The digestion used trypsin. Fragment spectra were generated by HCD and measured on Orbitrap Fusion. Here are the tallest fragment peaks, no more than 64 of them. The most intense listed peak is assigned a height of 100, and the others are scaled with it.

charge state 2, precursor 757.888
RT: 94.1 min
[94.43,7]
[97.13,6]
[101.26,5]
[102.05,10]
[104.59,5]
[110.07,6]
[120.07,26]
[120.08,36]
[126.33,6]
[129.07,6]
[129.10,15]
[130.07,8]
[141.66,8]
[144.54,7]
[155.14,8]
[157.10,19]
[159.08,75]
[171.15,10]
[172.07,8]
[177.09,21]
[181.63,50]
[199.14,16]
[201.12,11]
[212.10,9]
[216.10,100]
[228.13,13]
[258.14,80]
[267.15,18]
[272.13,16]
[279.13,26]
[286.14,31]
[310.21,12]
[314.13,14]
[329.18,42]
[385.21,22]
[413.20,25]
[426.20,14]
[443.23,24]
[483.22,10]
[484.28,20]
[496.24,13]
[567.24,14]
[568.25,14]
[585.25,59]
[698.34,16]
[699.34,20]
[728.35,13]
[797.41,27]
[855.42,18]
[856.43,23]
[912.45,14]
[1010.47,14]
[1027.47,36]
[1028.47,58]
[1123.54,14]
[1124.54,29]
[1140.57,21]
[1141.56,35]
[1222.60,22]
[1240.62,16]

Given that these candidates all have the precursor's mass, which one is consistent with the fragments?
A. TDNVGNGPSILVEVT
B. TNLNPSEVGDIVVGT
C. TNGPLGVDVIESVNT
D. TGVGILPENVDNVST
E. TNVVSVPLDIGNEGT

Candidate B. Match counts for b and y ions: 1 for A, 9 for B, 2 for C, 3 for D and 3 for E.

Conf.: almost certain, 99%
Peak labels:
y_1: 120.07
y_2: 177.09
b_2: 216.10
b_3: 329.18
b_4: 443.23
b_8: 855.42
b_9: 912.45
b_10: 1027.47
b_11: 1140.57
y_1-H2O: 102.05
y_2-H2O: 159.08
y_3-H2O: 258.14
b_4-NH3: 426.20
b_11-NH3: 1123.54
b_12-NH3: 1222.60
int VGD: 272.13
int EVG: 286.14
int PSE: 314.13
int VGDI: 385.21
int PSEV: 413.20
int PSEVGD: 585.25